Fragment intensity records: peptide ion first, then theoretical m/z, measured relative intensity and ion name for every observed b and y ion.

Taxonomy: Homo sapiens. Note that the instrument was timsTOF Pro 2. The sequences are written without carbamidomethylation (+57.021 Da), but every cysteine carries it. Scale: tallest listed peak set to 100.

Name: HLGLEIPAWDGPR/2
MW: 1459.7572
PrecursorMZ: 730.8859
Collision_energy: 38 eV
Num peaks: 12
251.150 50 b2
329.193 100 y3
421.256 50 b4
550.298 10 b5
663.382 19 b6
798.389 19 y7
911.473 38 y8
1017.552 38 b9
1040.516 10 y9
1153.600 10 y10
1210.621 53 y11
1323.706 20 y12

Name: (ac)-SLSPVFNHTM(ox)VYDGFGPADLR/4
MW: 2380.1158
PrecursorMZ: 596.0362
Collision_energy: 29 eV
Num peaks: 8
314.674 67 y6++
474.267 18 y4
586.774 22 b10++
628.341 85 y6
673.356 84 b6
775.353 71 b13++
775.410 100 y7
797.870 62 y14++

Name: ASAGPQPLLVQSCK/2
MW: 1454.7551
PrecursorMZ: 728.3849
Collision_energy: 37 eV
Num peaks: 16
287.135 49 b4
307.143 37 y2
394.175 32 y3
512.246 36 b6
522.234 56 y4
621.302 43 y5
722.383 27 b8
734.387 41 y6
835.467 18 b9
847.471 34 y7
934.536 29 b10
944.523 100 y8
1072.582 24 y9
1169.635 46 y10
1226.656 8 y11
1297.693 50 y12

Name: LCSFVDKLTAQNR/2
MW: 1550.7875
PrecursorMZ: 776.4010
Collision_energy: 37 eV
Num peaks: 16
274.122 100 b2
289.162 36 y2
361.154 53 b3
488.258 73 y4
508.222 87 b4
589.305 19 y5
607.291 30 b5
702.389 73 y6
722.318 14 b6
830.484 41 y7
945.511 33 y8
963.497 33 b8
1044.580 54 y9
1191.648 14 y10
1263.640 90 b11
1278.680 73 y11

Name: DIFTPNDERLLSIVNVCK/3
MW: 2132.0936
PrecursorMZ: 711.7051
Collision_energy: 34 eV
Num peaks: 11
307.143 73 y2
406.212 17 y3
477.234 50 b4
520.255 35 y4
601.358 73 y10++
828.941 85 y14++
879.464 22 y15++
932.523 40 y8
952.999 100 y16++
1201.585 63 b10
1330.751 63 y11

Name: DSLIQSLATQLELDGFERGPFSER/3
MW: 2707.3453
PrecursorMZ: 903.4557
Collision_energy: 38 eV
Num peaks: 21
316.150 100 b3
429.234 42 b4
489.244 9 y8++
557.293 27 b5
591.289 63 y10++
644.325 74 b6
648.802 18 y11++
705.344 9 y12++
769.865 21 y13++
826.407 53 y14++
828.446 20 b8
848.437 42 y7
940.961 35 y16++
976.479 53 y17++
977.480 25 y8
1033.021 61 y18++
1076.537 60 y19++
1140.566 70 y20++
1181.570 34 y10
1197.108 10 y21++
1253.651 24 y22++

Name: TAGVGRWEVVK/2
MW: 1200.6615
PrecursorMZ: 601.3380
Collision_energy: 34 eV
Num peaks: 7
386.203 95 b5
542.305 82 b6
660.372 25 y5
857.426 100 b8
873.494 23 y7
956.495 64 b9
1029.584 52 y9

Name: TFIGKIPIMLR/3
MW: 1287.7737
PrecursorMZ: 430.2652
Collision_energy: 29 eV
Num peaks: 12
249.123 13 b2
288.203 20 y2
362.207 25 b3
419.229 26 b4
419.243 29 y3
532.328 17 y4
547.324 5 b5
629.380 100 y5
660.408 4 b6
742.464 21 y6
870.545 4 b8
927.581 21 y8

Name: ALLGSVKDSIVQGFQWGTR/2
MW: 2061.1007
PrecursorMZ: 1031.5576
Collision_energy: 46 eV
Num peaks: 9
647.326 65 y5
669.429 52 b7
851.416 50 y7
979.474 59 y8
984.572 91 b10
1078.543 61 y9
1211.699 24 b12
1393.686 100 y12
1521.781 63 y13